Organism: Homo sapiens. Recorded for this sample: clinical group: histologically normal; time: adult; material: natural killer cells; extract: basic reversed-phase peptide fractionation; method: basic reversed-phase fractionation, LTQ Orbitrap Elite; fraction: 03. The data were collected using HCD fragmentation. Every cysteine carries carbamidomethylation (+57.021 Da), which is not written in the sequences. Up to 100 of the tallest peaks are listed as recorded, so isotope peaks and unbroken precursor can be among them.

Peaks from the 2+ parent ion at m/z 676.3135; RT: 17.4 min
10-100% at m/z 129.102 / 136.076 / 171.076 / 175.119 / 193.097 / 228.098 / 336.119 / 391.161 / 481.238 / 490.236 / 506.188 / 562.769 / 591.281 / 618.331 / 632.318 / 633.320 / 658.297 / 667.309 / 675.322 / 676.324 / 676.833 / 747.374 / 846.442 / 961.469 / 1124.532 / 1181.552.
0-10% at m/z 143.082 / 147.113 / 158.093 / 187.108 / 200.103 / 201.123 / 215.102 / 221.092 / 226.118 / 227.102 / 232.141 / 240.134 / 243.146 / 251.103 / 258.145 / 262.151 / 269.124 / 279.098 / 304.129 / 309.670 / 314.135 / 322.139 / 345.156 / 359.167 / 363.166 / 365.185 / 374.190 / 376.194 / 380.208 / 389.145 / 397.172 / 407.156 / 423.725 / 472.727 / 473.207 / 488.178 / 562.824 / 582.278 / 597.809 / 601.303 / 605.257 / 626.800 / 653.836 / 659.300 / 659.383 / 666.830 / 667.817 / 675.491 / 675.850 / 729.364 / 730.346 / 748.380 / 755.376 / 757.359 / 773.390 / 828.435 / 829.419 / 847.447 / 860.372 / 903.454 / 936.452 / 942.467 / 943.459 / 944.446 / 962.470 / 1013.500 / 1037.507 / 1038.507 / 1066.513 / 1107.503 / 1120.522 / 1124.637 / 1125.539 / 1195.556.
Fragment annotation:
136.076	Imm-Y
143.082	a2
158.093	y1-NH3
171.076	b2
175.119	y1
187.108	int(DV-CO)
193.097	int(GY-CO)
200.103	a3
215.102	int(DV)
221.092	int(GY)
228.098	b3
240.134	int(EK-H2O)
243.146	int(KN)
251.103	int(YD-CO)
258.145	int(EK)
262.151	y2
279.098	int(YD)
336.119	int(GYD)
359.167	y3-NH3
363.166	a4
365.185	y6-H2O++
374.190	y6++
376.194	y3
391.161	b4
423.725	y7++
472.727	y8-NH3++
473.207	y4-NH3
481.238	y8++
488.178	b5-H2O
490.236	y4
506.188	b5
562.769	y9++
582.278	y10-H2O++
591.281	y10++
601.303	y5-NH3
605.257	b6
618.331	y5
667.309	precursor-H2O++
667.817	precursor-H2O++ 13C
729.364	y6-H2O
730.346	y6-NH3
747.374	y6
748.380	y6 13C
828.435	y7-H2O
829.419	y7-NH3
846.442	y7
847.447	y7 13C
943.459	y8-H2O
944.446	y8-NH3
961.469	y8
962.470	y8 13C
1107.503	y9-NH3
1124.532	y9
1125.539	y9 13C
1181.552	y10
First choice: (ac)-AGGYDVEKNNSR (prob. 0.99)
Mods: acetylation on the N-terminus; Explained intensity: 66%; Bonds covered: 10 of 11; Protein: Histone H1.5 (H1-5, P16401); Position in protein: 71-82; Taxon: Homo sapiens; Neutral mass: 1350.612 Da; Residues whose order the peaks leave open: A1-G2